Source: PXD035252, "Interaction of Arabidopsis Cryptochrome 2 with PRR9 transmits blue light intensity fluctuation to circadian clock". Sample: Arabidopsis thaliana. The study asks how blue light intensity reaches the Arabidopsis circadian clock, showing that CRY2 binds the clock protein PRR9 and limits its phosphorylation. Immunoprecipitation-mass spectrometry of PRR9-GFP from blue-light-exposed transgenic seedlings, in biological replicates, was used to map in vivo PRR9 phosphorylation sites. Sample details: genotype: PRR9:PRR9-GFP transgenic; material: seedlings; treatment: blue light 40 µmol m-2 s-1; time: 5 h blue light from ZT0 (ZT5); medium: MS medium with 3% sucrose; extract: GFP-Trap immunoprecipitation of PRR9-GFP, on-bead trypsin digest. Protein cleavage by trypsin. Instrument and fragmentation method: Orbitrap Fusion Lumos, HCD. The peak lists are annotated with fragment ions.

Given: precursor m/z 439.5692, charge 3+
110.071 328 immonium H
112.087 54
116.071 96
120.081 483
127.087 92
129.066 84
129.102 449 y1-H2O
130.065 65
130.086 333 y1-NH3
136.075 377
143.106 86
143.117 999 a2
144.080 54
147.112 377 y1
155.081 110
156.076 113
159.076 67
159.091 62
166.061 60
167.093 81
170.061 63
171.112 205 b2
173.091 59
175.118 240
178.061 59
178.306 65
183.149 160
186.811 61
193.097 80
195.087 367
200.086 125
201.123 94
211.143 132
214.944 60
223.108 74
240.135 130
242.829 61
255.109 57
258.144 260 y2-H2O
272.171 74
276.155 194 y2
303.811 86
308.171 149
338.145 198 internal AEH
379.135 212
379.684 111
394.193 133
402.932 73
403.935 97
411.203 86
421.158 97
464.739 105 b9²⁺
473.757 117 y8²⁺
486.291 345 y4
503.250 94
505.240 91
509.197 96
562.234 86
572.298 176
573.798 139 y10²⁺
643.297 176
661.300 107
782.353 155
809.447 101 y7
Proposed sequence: GLAEHHSVPIEK, confident, 99%
Mods: none
Formula: C58H93N17O18
Precursor error: -2.0 ppm
Share of listed intensity explained: 41%
Bond coverage: 7 of 11
Observed mass: 1315.686 Da
Order not shown by the fragments: G1-L2, A3-E4, H6-V8